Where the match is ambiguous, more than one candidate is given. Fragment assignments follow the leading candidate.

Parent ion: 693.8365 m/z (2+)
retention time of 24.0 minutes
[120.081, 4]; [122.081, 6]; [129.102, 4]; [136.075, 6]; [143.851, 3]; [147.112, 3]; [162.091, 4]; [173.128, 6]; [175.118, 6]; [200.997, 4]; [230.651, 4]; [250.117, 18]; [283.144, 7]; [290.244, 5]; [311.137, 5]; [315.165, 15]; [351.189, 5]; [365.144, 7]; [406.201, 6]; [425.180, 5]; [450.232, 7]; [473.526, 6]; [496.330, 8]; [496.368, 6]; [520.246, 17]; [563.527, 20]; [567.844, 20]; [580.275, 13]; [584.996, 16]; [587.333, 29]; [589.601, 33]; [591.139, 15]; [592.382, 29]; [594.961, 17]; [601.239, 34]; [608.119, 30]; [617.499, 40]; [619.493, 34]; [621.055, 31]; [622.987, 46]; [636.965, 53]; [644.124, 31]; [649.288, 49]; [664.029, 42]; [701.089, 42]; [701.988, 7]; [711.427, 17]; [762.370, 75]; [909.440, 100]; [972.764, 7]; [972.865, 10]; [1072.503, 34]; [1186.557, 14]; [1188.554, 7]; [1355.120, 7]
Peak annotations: y1 +R = 175.12 | y4 +SGS = 406.20 | y5 +N = 520.25 | y6 +E = 649.29 | y7 +I = 762.37 | y8 +F = 909.44 | y9 +Y = 1072.50 | b3 +LSN = 315.17 | a2 = 173.13 | int. SNY = 365.14 | int. NYF = 425.18 | immonium F = 120.08 | immonium Y = 136.08
First choice: LSNYFIENSGSR
Est. probability: 0.99
Calculated monoisotopic mass: 1385.6575 Da
Error: +0.7 ppm
Cleavages seen: 7 of 11
Source protein: Dynein heavy chain (SS50377_13669, V6LPW3)

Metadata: The sample was taken from Spironucleus salmonicida. Sample details: extract: native anti-HA co-immunoprecipitation eluate. Digestion was done with trypsin. Spectrometer: Orbitrap Fusion Lumos.